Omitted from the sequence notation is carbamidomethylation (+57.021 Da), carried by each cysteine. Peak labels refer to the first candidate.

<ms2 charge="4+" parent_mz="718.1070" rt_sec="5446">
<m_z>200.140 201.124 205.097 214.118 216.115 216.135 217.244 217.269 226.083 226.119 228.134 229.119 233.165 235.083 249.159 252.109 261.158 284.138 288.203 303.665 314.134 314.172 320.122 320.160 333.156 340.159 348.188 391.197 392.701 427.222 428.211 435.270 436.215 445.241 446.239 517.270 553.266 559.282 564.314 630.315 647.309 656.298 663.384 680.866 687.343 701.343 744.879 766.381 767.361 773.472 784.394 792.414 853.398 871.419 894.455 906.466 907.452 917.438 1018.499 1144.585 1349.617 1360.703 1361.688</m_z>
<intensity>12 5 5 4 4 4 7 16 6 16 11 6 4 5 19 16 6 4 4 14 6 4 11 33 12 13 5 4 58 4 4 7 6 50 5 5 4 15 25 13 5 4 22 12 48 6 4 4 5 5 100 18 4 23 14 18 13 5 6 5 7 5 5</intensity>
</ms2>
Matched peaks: y2 (261.158), y3 (348.188), y4 (445.241), y5 (559.282), y6 (630.315), y7 (687.343), y8 (784.394), y8++ (392.701), y9 (871.419), y9++ (436.215), y10 (1018.499), b3 (320.160), y4-NH3 (428.211), y4-H2O++ (214.118), y8-H2O (766.381), y8-NH3 (767.361), LN-CO internal (200.140), LS internal (201.124), SK internal (216.135), PGA internal (226.119), LN internal (228.134), VE internal (229.119), PGAN internal (340.159), YLN internal (391.197)
Match: GVYLNEDGSVNLSKVEFFSPGANPSNK
Certainty: strong, 90%
PTMs: none
Elemental formula: C127H193N33O43
Calculated monoisotopic mass: 2868.3930 Da
Mass error: +2.1 ppm
Cleavages seen: 10 of 26
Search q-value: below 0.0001
Source protein: Formate acetyltransferase (pfl, Q59934)
Residues: 624-650
Organism: Streptococcus mutans
Order not fixed by the main ion series: G1-Y3, L4-F17, N26-K27

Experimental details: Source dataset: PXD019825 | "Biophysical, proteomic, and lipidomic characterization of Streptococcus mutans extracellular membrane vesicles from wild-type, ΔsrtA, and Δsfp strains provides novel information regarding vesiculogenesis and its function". The sample was sourced from Streptococcus mutans serotype C. The sample: material: cytoplasmic membrane; medium: Terleckyj defined medium; genotype: wild type. Peptides were produced with trypsin as the protease. The measurements were made on Q Exactive HF.